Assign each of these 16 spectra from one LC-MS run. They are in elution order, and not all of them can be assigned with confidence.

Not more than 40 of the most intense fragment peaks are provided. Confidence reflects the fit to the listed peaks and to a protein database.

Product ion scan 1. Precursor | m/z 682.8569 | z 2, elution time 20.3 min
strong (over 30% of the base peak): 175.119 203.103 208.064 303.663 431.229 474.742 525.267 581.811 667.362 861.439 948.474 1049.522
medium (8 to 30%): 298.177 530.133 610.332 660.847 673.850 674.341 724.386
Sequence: TTITSH(+57.02)GGQIHR
Match confidence: low
Other candidates: TTITSHGGQIH(+57.02)R (very low)
Fragment annotation (first sequence): y1 (175.119) | b2 (203.103) | b3-H2O (298.177) | y7(2+) (431.229) | y8(2+) (474.742) | y9(2+) (525.267) | y10(2+) (581.811) | y5 (610.332) | y6 (667.362) | p-H2O(2+) (673.850) | p-NH3(2+) (674.341) | y7 (861.439) | y8 (948.474) | y9 (1049.522)

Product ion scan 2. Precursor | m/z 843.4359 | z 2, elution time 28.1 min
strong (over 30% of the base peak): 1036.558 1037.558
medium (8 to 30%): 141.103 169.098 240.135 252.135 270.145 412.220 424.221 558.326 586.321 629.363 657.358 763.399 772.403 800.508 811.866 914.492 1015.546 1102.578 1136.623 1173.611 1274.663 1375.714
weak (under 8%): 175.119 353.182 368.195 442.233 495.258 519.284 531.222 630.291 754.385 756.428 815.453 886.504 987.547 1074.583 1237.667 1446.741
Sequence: AAPATTASTASVAPAS(+27.99)GVK
Match confidence: medium
Fragment annotation: b3 (240.135) | internal PAT-H2O (252.135) | internal PAT (270.145) | b5 (412.220) | internal PATTA (442.233) | b6-H2O (495.258) | y6 (586.321) | y7 (657.358) | y8 (756.428) | y17-H2O(2+) (763.399) | y17(2+) (772.403) | y10 (914.492) | y11 (1015.546) | y12 (1102.578) | y13 (1173.611) | y14 (1274.663) | y15 (1375.714) | y16 (1446.741)

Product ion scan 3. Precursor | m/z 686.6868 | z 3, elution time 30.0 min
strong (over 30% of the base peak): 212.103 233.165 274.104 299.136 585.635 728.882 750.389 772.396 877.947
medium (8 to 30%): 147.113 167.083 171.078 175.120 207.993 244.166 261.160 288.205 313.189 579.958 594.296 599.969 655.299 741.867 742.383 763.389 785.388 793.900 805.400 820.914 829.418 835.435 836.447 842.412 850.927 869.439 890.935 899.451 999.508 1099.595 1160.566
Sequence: IFPNSPEENFSHKVNK(+43.01)K
Match confidence: very low
Other candidates: IFPNSPEENFSHK(+43.01)VNKK (very low); IFPNSPEENFSHKVNKK(+43.01) (very low)
Fragment annotation (first sequence): y1 (147.113) | a2 (233.165) | b2 (261.160) | internal PNS (299.136) | y15(3+) (599.969) | y12-NH3(2+) (741.867) | y12(2+) (750.389) | b7 (785.388) | y13(2+) (793.900) | b14-NH3(2+) (805.400) | y14-NH3(2+) (842.412) | y14(2+) (850.927) | y15-NH3(2+) (890.935) | y15(2+) (899.451)

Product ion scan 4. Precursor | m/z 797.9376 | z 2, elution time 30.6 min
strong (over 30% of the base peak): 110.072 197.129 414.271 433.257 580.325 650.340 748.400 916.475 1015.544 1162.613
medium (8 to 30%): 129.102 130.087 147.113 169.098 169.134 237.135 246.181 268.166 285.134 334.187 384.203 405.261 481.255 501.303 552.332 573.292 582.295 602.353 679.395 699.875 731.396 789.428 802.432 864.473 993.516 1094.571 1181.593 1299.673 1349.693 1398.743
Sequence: APLHFLNAETSPAVK
Match confidence: medium
Fragment annotation: imm H (110.072) | y1-H2O (129.102) | y1-NH3 (130.087) | y1 (147.113) | b2 (169.098) | y2 (246.181) | internal PAV (268.166) | y4 (414.271) | y5 (501.303) | b11-H2O(2+) (582.295) | y6 (602.353) | b6 (679.395) | y7 (731.396) | p-NH3(2+) (789.428) | y8 (802.432) | b8 (864.473) | y9 (916.475) | b9 (993.516) | b10 (1094.571) | b11 (1181.593) | b13 (1349.693)

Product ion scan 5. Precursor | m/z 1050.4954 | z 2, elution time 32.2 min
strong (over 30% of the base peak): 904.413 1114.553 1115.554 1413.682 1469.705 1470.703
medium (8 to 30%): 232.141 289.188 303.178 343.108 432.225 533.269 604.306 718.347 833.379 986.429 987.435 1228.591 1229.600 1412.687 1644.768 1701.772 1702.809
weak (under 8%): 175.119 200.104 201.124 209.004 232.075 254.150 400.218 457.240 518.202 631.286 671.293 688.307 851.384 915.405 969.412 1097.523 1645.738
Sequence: no peptide assigned

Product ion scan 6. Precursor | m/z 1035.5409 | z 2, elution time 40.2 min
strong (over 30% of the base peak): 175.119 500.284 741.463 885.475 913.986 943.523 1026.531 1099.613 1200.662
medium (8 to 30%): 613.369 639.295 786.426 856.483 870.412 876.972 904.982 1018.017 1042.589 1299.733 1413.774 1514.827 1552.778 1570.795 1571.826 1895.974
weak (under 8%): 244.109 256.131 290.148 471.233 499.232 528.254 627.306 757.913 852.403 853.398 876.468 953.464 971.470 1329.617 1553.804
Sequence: unknown

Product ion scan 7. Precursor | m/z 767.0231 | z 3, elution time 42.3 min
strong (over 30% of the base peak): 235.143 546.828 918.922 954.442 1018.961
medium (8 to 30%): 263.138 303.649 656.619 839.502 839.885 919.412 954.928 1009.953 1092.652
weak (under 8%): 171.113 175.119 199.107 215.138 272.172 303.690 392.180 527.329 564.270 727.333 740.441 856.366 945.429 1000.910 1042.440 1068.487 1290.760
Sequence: YIDAGTPTVVFAGEEYGTGSSR with a sodium ion in place of a proton (+21.982 Da) (unlocalised)
Match confidence: low
Fragment annotation: y1 (175.119) | b3 (392.180) | y6 (564.270) | y7 (727.333) | y16(2+) (839.885) | y8 (856.366) | y18(2+) (918.922) | y19-H2O(2+) (945.429) | y19(2+) (954.442) | y21(2+) (1068.487)

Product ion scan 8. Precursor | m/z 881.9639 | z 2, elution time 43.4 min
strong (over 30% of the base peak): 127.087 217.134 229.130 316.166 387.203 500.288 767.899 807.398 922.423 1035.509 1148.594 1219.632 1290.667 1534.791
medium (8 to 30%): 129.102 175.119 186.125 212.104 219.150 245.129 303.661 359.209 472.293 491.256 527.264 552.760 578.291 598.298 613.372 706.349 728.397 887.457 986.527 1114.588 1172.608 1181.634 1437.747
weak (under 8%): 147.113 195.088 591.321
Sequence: GK(+43.01)PFAALLDTQSSTAGR
Match confidence: low
Other candidates: (+43.01)-GKPFAALLDTQSSTAGR (very low)
Fragment annotation (first sequence): y1 (175.119) | b2-NH3 (212.104) | internal PF-CO (217.134) | b2 (229.130) | internal PF (245.129) | internal PFA (316.166) | y4-NH3 (387.203) | y5 (491.256) | internal PFAAL (500.288) | b5-NH3 (527.264) | y6 (578.291) | b6-NH3 (598.298) | internal PFAALL (613.372) | y7 (706.349) | y15(2+) (767.899) | y8 (807.398) | y9 (922.423) | y10 (1035.509) | y11 (1148.594) | y12 (1219.632) | y13 (1290.667) | y14 (1437.747) | y15 (1534.791)

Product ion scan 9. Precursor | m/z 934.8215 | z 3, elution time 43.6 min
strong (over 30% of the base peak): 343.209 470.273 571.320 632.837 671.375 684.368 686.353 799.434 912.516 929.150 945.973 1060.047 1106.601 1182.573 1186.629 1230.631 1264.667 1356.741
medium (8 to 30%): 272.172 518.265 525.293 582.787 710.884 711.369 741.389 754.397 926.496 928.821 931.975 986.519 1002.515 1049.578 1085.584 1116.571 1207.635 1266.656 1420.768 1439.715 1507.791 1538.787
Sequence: (+43.01)-MIRRSFLM(+15.99)LVGSAVMLSAC(+57.02)GFQLR
Match confidence: very low
Other candidates: LGEARQLYGAGYARAAAVTGQFHAAPR (very low); (+43.01)-M(+15.99)IRRSFLMLVGSAVMLSAC(+57.02)GFQLR (very low)
Fragment annotation (first sequence): y10-H2O(2+) (582.787) | y13-H2O(2+) (711.369) | p-H2O(3+) (928.821) | p-NH3(3+) (929.150) | y10 (1182.573) | b9 (1207.635) | y13 (1439.715)

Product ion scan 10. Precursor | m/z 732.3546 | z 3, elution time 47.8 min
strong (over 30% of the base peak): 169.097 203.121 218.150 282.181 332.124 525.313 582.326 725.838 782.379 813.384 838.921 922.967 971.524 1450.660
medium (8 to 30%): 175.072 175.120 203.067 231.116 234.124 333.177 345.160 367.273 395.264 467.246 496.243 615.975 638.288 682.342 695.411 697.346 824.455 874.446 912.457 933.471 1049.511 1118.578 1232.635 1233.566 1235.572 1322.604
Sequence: DSFPALLGASGEHVMSVYDAK via the M+1 peak
Match confidence: high
Theoretical neutral mass: 2193.0412 Da
Order not shown by the fragments: D1-S2, G8-A9, G11-E12, S16-V17, A20-K21
Fragment annotation: internal PA (169.097) | a2 (175.072) | b2 (203.067) | internal VM-CO (203.121) | y2 (218.150) | internal VM (231.116) | internal PAL (282.181) | b3-H2O (332.124) | y3 (333.177) | internal PALL (395.264) | y4 (496.243) | y6 (682.342) | y14(2+) (725.838) | y15(2+) (782.379) | y7 (813.384) | y16(2+) (838.921) | y17(2+) (874.446) | y8 (912.457) | y18(2+) (922.967) | y9 (1049.511) | y11 (1235.572) | y12 (1322.604) | y14 (1450.660)

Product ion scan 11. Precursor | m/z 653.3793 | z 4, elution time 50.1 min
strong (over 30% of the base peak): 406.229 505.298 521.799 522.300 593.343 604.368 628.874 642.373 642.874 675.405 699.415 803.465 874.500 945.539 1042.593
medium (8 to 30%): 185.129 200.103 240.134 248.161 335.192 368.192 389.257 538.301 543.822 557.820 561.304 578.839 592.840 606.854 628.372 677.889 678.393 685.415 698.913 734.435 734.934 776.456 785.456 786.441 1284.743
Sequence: K(+14.02)FVGDKPDVIVAIATPAAQSVVAATK
Match confidence: low
Other candidates: KFVGD(+14.02)KPDVIVAIATPAAQSVVAATK (very low); KFVGDKPD(+14.02)VIVAIATPAAQSVVAATK (very low)
Fragment annotation (first sequence): internal AI (185.129) | internal AQ (200.103) | internal PAA (240.134) | y2 (248.161) | internal PAAQ (368.192) | b3 (389.257) | y11(2+) (521.799) | y11(2+) M+1 (522.300) | b5 (561.304) | b11(2+) (606.854) | b12(2+) (642.373) | b12(2+) M+1 (642.874) | y7 (675.405) | b13(2+) (698.913) | b13(2+) M+1 (699.415) | b14(2+) (734.435) | b14(2+) M+1 (734.934) | y8-H2O (785.456) | y8 (803.465) | y9 (874.500) | y10 (945.539) | y11 (1042.593)

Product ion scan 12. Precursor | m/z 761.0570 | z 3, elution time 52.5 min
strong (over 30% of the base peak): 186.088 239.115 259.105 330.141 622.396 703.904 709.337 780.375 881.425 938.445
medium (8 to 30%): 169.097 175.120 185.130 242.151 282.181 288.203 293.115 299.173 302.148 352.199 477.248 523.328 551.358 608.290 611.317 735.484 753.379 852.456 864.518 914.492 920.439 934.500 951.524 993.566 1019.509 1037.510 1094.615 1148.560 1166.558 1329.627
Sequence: SGNAPAILQVYEVGTATMMQAK via the M+1 peak
Match confidence: high
Theoretical neutral mass: 2279.1290 Da
Order not shown by the fragments: S1-N3, P5-I7, L8-Q9, M19-K22
Fragment annotation: internal AP (169.097) | internal AI (185.130) | internal NA (186.088) | internal LQ (242.151) | b3 (259.105) | internal PAI (282.181) | internal YE (293.115) | a4 (302.148) | b4 (330.141) | y4 (477.248) | internal PAILQ (523.328) | y5 (608.290) | b7 (611.317) | internal PAILQV (622.396) | y6 (709.337) | y7 (780.375) | b9 (852.456) | y8 (881.425) | y9-H2O (920.439) | b10-NH3 (934.500) | y9 (938.445) | b10 (951.524) | y10-H2O (1019.509) | y10 (1037.510) | y11-H2O (1148.560) | y11 (1166.558) | y12 (1329.627)

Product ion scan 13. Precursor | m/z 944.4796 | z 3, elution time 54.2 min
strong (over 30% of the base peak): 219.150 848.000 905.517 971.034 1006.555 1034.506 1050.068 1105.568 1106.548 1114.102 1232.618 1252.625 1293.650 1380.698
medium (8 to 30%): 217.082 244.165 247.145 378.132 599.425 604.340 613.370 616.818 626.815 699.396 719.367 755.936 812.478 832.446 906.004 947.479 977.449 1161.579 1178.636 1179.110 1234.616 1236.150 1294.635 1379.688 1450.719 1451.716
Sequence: TDLAQYRELAAFAQFASDLDEATRK via the M+1 peak
Match confidence: high
Theoretical neutral mass: 2829.3933 Da
Order not shown by the fragments: T1-D2, L3-A10, E21-K25
Fragment annotation: b2 (217.082) | y5 (604.340) | b11(2+) (616.818) | y11(2+) (626.815) | y6 (719.367) | y7 (832.446) | y8 (947.479) | y9 (1034.506) | y10 (1105.568) | b10 (1161.579) | b11 (1232.618) | y11-H2O (1234.616) | y11 (1252.625) | b12 (1379.688) | y12 (1380.698) | b13 (1450.719) | y13 (1451.716)

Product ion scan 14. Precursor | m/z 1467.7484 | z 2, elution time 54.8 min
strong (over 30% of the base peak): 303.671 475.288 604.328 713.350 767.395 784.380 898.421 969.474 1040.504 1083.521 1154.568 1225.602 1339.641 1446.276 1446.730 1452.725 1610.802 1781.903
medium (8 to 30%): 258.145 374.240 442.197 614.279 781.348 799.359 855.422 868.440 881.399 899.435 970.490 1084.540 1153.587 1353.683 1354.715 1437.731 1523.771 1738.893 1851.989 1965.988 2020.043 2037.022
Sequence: NAPAGSETAVAALK(+43.01)SALNAANTTYETVQK
Match confidence: fairly high
Theoretical neutral mass: 2933.4730 Da
Order not shown by the fragments: N1-A9, V27-K29
Fragment annotation: y2-NH3 (258.145) | y3 (374.240) | y4 (475.288) | y5 (604.328) | y6 (767.395) | b9-H2O (781.348) | b9 (799.359) | y7 (868.440) | b10-NH3 (881.399) | b10 (898.421) | b11 (969.474) | b12 (1040.504) | y9 (1083.521) | b23(2+) (1084.540) | b13 (1153.587) | y10 (1154.568) | y11 (1225.602) | y12 (1339.641) | y13 (1452.725) | y14 (1523.771) | y15 (1610.802) | y16 (1781.903) | b20 (1851.989) | b21 (1965.988) | y19-NH3 (2020.043)

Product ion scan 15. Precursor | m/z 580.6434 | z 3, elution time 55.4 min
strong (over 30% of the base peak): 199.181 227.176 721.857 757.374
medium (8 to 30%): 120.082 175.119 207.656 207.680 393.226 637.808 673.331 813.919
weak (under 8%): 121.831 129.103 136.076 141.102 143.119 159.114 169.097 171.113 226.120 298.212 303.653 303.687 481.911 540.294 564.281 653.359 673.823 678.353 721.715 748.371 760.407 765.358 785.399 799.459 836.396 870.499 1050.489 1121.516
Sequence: LLAPAFALQDAVDAFR + a sodium ion in place of a proton (+21.982 Da) (site open)
Match confidence: fairly high
Fragment annotation: imm F (120.082) | internal AP-CO (141.102) | internal AV-CO (143.119) | internal AP (169.097) | internal AV (171.113) | y1 (175.119) | a2 (199.181) | b2 (227.176) | b3 (298.212) | y3 (393.226) | y10(2+) (564.281) | y11(2+) (637.808) | y12(2+) (673.331) | y6 (678.353) | y13(2+) (721.857) | y14-H2O(2+) (748.371) | y14(2+) (757.374) | y15(2+) (813.919)

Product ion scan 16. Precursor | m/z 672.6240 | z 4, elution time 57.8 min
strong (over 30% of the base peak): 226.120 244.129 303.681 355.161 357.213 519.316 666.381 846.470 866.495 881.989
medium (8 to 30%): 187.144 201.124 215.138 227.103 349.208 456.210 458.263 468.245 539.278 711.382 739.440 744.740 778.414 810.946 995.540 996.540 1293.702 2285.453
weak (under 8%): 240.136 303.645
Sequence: (+43.01)-SLLTPEQIAAAQKANLESLFGLTTK
Match confidence: fairly high
Theoretical neutral mass: 2686.4541 Da
Order not shown by the fragments: S1-L2, P5-I8, A11-K13, A14-L16, S18-L19, G21-L22, T23-K25
Fragment annotation: internal LT-CO (187.144) | internal SL (201.124) | internal LT (215.138) | b2-H2O (226.120) | internal PE (227.103) | b2 (244.129) | y3 (349.208) | internal PEQ (355.161) | b3 (357.213) | internal TPEQ (456.210) | b4 (458.263) | internal PEQI (468.245) | y5 (519.316) | internal PEQIA (539.278) | y6 (666.381) | y15(2+) (810.946) | y16(2+) (846.470) | y8 (866.495) | y17(2+) (881.989) | y9 (995.540) | b9 (996.540) | y12 (1293.702)

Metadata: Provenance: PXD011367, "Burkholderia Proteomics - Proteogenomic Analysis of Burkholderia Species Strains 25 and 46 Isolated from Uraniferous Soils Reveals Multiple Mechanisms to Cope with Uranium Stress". Sample origin: Burkholderia sp. H5.7(2011). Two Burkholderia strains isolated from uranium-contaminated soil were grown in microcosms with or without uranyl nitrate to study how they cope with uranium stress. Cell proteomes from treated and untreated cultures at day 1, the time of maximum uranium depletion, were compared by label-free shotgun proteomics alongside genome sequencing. Experimental condition: strain: SRS-46; genome: SAMN08567954; material: cells; treatment: untreated (no uranium); dose: 0 µM uranium; time: 1 day; medium: 4 M medium with 0.04% yeast extract. The protein sample was treated with trypsin for digestion. The experiment used Q Exactive as its mass spectrometer.